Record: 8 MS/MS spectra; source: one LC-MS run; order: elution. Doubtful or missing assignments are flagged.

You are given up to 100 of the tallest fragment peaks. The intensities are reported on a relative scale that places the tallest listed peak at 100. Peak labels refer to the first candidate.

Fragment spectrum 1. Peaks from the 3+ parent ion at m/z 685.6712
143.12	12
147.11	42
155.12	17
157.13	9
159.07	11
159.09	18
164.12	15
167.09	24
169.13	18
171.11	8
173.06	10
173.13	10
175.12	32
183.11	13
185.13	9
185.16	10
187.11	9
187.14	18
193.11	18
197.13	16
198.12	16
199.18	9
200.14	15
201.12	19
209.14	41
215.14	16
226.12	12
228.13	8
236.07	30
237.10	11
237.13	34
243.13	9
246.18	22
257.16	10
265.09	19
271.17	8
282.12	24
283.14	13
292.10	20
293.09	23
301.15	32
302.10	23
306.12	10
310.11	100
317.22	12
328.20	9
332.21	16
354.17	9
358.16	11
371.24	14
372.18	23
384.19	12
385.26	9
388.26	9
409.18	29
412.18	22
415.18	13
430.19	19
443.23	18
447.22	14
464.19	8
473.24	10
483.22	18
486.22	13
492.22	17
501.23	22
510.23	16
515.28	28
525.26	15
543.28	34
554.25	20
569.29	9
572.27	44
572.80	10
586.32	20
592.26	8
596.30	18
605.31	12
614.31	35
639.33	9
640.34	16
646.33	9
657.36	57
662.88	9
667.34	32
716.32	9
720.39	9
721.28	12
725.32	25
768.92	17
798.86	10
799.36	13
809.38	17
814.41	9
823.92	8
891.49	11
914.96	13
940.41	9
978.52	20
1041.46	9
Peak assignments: {"147.11": "y1", "173.06": "b1", "246.18": "y2", "282.12": "a2", "292.10": "b2-H2O", "310.11": "b2", "317.22": "y3", "388.26": "y4", "409.18": "b3", "447.22": "int LDFA", "492.22": "b4-H2O", "510.23": "b4", "605.31": "b5-H2O", "716.32": "b13-H2O++", "725.32": "b13++", "798.86": "b14++", "799.36": "b14++ isotope", "809.38": "b7", "823.92": "y16++", "891.49": "y9", "978.52": "y10"}
Putative peptide: [+57.0215]-DHVTLGEMHSGLDFAAAVK, fairly confident, 85%

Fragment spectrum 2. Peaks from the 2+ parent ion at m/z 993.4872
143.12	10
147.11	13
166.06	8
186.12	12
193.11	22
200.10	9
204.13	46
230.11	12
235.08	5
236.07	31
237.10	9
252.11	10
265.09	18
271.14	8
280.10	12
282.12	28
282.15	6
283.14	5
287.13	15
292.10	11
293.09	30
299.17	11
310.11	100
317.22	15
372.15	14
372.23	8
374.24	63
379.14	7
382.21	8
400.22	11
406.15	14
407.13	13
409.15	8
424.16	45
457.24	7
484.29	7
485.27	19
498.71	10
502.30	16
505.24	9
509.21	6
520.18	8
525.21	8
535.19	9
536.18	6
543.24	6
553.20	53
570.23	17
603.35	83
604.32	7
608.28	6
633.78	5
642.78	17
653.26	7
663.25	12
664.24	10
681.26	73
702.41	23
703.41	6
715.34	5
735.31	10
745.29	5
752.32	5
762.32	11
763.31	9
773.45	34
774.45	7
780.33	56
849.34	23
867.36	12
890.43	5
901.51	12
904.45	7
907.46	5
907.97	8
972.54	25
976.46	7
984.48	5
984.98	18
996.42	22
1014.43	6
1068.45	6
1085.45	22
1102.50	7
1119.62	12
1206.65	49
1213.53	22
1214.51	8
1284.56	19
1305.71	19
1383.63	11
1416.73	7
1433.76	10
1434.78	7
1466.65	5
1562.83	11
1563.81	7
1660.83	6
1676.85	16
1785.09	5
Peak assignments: {"147.11": "y1", "186.12": "y2-H2O", "200.10": "int AQ", "204.13": "y2", "230.11": "int TQ", "252.11": "int HN", "271.14": "int AQA", "282.12": "a2", "287.13": "int TQG", "292.10": "b2-H2O", "299.17": "int QAV", "310.11": "b2", "317.22": "y3", "372.15": "int NEQ", "374.24": "y4", "400.22": "int QAVT", "406.15": "b3-H2O", "407.13": "b3-NH3", "424.16": "b3", "485.27": "y5-NH3", "502.30": "y5", "509.21": "int HNEQ", "525.21": "a4", "535.19": "b4-H2O", "536.18": "b4-NH3", "543.24": "b9++", "553.20": "b4", "603.35": "y6", "633.78": "b11-H2O++", "642.78": "b11++", "653.26": "a5", "663.25": "b5-H2O", "664.24": "b5-NH3", "681.26": "b5", "702.41": "y7", "762.32": "b6-H2O", "763.31": "b6-NH3", "773.45": "y8", "780.33": "b6", "849.34": "b7-H2O", "867.36": "b7", "901.51": "y9", "907.46": "y17++", "907.97": "y17++ isotope", "972.54": "y10", "984.48": "precursor-H2O++", "984.98": "precursor-NH3++", "996.42": "b8-H2O", "1014.43": "b8", "1068.45": "b9-NH3", "1085.45": "b9", "1119.62": "y11", "1206.65": "y12", "1213.53": "b10", "1284.56": "b11", "1305.71": "y13", "1383.63": "b12", "1416.73": "y14-NH3", "1433.76": "y14", "1466.65": "b13-H2O", "1562.83": "y15", "1676.85": "y16"}
Putative peptide: [+57.0215]-DHNEQVSFAQAVTQGLGK, fairly confident, 85%

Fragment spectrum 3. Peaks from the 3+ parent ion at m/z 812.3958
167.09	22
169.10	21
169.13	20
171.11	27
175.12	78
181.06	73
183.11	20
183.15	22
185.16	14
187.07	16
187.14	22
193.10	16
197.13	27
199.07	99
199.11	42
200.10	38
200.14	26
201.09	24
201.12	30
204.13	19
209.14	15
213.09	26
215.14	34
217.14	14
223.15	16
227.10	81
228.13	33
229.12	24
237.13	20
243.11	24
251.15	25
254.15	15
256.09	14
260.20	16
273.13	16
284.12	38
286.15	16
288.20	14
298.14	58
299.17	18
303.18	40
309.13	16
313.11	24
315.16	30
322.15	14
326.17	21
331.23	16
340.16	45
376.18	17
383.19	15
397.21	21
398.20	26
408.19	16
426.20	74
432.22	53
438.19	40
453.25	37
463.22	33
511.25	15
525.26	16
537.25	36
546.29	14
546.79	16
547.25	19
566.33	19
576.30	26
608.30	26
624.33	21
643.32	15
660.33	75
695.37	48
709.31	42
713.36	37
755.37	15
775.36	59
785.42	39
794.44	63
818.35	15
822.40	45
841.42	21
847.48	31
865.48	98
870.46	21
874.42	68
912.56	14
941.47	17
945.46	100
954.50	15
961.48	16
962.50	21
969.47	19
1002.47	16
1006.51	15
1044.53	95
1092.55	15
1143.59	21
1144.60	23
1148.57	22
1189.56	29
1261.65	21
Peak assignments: {"273.13": "a2", "376.18": "y4", "438.19": "b3", "463.22": "y5", "537.25": "b4", "576.30": "y6", "608.30": "b5", "713.36": "y7", "755.37": "b6", "841.42": "y8", "954.50": "y9"}
Putative peptide: [+57.0215]-GWHVAFGPIDENTLQHLSGGDK, doubtful, 25%; else GWH[+57.0215]VAFGPIDENTLQHLSGGDK, doubtful, 15%
Localization is not certain.

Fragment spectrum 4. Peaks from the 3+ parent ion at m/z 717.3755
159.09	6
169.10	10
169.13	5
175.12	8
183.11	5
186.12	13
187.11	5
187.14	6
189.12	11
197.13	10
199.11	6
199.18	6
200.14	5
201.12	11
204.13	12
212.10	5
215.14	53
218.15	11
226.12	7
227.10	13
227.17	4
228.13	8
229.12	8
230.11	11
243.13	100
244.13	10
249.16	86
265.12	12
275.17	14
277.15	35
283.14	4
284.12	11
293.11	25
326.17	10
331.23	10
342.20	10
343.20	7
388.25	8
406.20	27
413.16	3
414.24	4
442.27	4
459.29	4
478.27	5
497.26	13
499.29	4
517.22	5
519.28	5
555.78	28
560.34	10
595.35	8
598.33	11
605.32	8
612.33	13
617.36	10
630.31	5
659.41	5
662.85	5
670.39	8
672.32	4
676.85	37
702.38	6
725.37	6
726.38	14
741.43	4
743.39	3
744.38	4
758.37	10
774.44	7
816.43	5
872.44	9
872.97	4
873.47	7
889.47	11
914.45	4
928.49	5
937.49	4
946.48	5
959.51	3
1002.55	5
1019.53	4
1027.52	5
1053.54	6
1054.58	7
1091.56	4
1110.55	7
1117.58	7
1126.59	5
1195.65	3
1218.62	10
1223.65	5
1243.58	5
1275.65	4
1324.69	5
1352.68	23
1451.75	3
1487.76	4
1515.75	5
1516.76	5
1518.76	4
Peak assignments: {"200.14": "y2-H2O", "201.12": "y2-NH3", "218.15": "y2", "249.16": "a2", "277.15": "b2", "331.23": "y3", "342.20": "int LLD", "343.20": "int TQL", "406.20": "b3", "414.24": "int LDK[+57.0215]", "442.27": "y4-NH3", "459.29": "y4", "517.22": "int DK[+57.0215]TD", "519.28": "b4", "560.34": "y5", "659.41": "y6", "702.38": "y12++", "774.44": "y7", "816.43": "y14++", "872.44": "y8-NH3", "872.97": "y15++", "873.47": "y15++ isotope", "889.47": "y8", "928.49": "y16-H2O++", "937.49": "y16++", "1002.55": "y9", "1117.58": "y10", "1218.62": "y11", "1518.76": "y13"}
Putative peptide: IYELLDK[+57.0215]TDIDDVTQLAK, doubtful, 35%

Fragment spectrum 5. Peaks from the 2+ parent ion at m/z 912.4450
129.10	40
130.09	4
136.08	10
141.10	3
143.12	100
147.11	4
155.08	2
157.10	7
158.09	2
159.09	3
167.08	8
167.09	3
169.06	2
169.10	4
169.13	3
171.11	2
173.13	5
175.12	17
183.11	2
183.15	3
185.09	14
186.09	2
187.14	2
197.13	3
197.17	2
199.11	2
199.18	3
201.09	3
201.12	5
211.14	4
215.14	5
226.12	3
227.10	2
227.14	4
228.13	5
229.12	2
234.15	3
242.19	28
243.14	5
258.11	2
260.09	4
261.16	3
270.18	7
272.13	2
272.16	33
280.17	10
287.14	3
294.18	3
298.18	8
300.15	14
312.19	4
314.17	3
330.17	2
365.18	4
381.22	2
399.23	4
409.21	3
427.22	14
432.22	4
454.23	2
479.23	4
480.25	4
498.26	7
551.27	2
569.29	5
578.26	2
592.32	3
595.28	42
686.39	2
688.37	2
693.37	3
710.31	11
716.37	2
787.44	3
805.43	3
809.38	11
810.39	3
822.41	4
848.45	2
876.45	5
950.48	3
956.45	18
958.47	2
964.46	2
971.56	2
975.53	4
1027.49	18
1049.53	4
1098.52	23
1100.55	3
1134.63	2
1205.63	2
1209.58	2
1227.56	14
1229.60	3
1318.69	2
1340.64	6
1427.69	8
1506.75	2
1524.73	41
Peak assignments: {"136.08": "immonium Y", "143.12": "a1", "157.10": "int PS-CO", "158.09": "y1-NH3", "167.08": "int PS-H2O", "171.11": "b1", "173.13": "int SL-CO", "175.12": "y1", "183.11": "int SL-H2O", "185.09": "int PS", "199.11": "int EP-CO", "201.09": "int EA", "201.12": "int SL", "215.14": "int LE-CO", "227.10": "int EP", "243.14": "int LE", "258.11": "int GAE", "272.16": "a2", "280.17": "int PSL-H2O", "287.14": "y2-NH3", "298.18": "int PSL", "300.15": "b2", "314.17": "int LEA", "427.22": "int EPSL", "432.22": "y4", "498.26": "int PSLEA", "569.29": "int PSLEAA", "595.28": "y5", "710.31": "y6", "809.38": "y7", "956.45": "y8", "1027.49": "y9", "1098.52": "y10", "1227.56": "y11", "1229.60": "b11", "1340.64": "y12", "1427.69": "y13", "1524.73": "y14"}
Putative peptide: [+57.0215]-IEPSLEAAFVDYGAER, fairly confident, 90%

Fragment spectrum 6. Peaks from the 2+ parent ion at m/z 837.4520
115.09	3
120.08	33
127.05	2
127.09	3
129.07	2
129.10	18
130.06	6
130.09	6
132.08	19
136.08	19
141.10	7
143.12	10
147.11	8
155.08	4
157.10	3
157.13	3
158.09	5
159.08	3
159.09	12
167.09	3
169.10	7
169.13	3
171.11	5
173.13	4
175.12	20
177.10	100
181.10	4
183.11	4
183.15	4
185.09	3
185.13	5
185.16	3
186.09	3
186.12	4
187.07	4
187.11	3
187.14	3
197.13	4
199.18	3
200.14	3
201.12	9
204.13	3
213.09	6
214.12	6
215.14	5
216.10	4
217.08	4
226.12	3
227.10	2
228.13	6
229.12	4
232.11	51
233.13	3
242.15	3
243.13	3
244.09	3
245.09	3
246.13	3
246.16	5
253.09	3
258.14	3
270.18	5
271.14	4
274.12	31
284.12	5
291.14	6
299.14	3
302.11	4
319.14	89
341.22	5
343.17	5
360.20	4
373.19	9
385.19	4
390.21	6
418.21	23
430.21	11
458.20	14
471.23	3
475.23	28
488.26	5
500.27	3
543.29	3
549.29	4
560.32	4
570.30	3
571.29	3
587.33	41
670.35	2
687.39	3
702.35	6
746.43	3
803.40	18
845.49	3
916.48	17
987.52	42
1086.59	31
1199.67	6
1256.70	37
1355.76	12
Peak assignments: {"120.08": "immonium F", "129.10": "int VG-CO", "143.12": "int GL-CO", "157.10": "int VG", "157.13": "int AI-CO", "158.09": "y1-NH3", "171.11": "int GL", "175.12": "y1", "177.10": "a1", "185.13": "int AI", "186.09": "int NA", "186.12": "int NV-CO", "187.14": "int IT-CO", "197.13": "int IT-H2O", "200.14": "int VQ-CO", "214.12": "int NV", "215.14": "int IT", "217.08": "int TD", "228.13": "int VQ", "246.16": "y2", "270.18": "int VGL", "271.14": "int NVG", "291.14": "a2", "302.11": "b2-NH3", "319.14": "b2", "341.22": "int GLVA", "343.17": "y3-NH3", "360.20": "y3", "390.21": "a3", "418.21": "b3", "458.20": "b4-NH3", "471.23": "y4-NH3", "475.23": "b4", "488.26": "y4", "570.30": "b5-H2O", "571.29": "b5-NH3", "587.33": "y5", "687.39": "b6", "702.35": "y6", "803.40": "y7", "916.48": "y8", "987.52": "y9", "1086.59": "y10", "1199.67": "y11", "1256.70": "y12", "1355.76": "y13"}
Putative peptide: [+57.0215]-FNVGLVAITDVQNAR, tentative, 55%

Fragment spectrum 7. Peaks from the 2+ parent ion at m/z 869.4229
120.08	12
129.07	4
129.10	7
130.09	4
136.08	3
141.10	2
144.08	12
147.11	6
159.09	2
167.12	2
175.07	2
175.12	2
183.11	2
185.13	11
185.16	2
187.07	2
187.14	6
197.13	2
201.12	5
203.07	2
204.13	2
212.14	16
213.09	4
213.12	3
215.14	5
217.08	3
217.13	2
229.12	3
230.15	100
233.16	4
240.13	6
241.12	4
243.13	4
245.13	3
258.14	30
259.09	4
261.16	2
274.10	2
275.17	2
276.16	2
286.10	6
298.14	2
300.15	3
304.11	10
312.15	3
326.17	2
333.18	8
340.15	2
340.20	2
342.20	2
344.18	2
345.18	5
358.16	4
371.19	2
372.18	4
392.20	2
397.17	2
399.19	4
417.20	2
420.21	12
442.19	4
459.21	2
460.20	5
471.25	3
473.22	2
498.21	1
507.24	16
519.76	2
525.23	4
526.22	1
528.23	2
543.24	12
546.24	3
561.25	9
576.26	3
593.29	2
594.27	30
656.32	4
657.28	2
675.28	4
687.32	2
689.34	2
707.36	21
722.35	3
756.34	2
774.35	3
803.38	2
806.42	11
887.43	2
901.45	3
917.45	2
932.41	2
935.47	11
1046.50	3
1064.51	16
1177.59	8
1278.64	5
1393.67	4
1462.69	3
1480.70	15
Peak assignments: {"129.10": "y1-H2O", "130.09": "y1-NH3", "147.11": "y1", "175.07": "int SS", "183.11": "int LS-H2O", "187.07": "int GE", "187.14": "int TL-CO", "197.13": "int TL-H2O", "201.12": "int LS", "203.07": "int SD", "215.14": "int TL", "217.08": "int DT", "229.12": "int EV", "230.15": "a2", "240.13": "b2-H2O", "243.13": "int LE", "258.14": "b2", "259.09": "int EE", "274.10": "int SGE", "276.16": "y2", "286.10": "int SDT-H2O", "304.11": "int SDT", "326.17": "int TLE-H2O", "333.18": "y3", "340.15": "int EEV-H2O", "342.20": "int EVL", "344.18": "int TLE", "345.18": "b3", "358.16": "int EEV", "372.18": "int LEE", "417.20": "int LSDT", "420.21": "y4", "442.19": "b4-H2O", "459.21": "int DTLE", "460.20": "b4", "471.25": "int LEEV", "473.22": "int TLEE", "507.24": "y5", "543.24": "b5-H2O", "561.25": "b5", "576.26": "y6-H2O", "594.27": "y6", "656.32": "b6-H2O", "689.34": "y7-H2O", "707.36": "y7", "803.38": "b7", "806.42": "y8", "917.45": "y9-H2O", "932.41": "b8", "935.47": "y9", "1046.50": "y10-H2O", "1064.51": "y10", "1177.59": "y11", "1278.64": "y12", "1393.67": "y13", "1462.69": "b14", "1480.70": "y14"}
Putative peptide: [+57.0215]-SLSDTLEEVLSSSGEK, leaning, 65%

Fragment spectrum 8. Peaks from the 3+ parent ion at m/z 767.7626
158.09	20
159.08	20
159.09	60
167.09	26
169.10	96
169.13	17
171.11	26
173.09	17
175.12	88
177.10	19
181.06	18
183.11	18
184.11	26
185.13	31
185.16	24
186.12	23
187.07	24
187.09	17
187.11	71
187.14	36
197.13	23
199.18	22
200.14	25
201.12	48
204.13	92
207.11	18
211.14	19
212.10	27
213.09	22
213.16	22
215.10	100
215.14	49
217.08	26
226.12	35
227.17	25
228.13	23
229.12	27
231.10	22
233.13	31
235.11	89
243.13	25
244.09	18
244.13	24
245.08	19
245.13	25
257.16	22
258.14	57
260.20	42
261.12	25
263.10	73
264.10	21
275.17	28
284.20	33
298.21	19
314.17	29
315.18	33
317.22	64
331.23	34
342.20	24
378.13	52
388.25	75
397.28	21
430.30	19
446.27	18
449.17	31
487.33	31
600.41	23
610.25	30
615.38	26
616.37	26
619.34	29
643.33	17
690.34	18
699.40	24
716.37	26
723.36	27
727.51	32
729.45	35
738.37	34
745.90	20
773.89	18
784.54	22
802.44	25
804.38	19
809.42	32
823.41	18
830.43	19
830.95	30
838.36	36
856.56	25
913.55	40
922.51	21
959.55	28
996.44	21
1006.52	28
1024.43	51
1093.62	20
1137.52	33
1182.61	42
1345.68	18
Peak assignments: {"186.12": "y1-H2O", "187.11": "a2", "204.13": "y1", "215.10": "b2", "317.22": "y2", "388.25": "y3", "487.33": "y4", "600.41": "y5", "784.54": "y7"}
Putative peptide: VDFDADKLKENLEALLVALK[+57.0215], doubtful, 25%

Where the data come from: Sampled organism(s): Escherichia coli. Peptides were generated by digestion with trypsin. How were the spectra acquired? On Q Exactive, using HCD.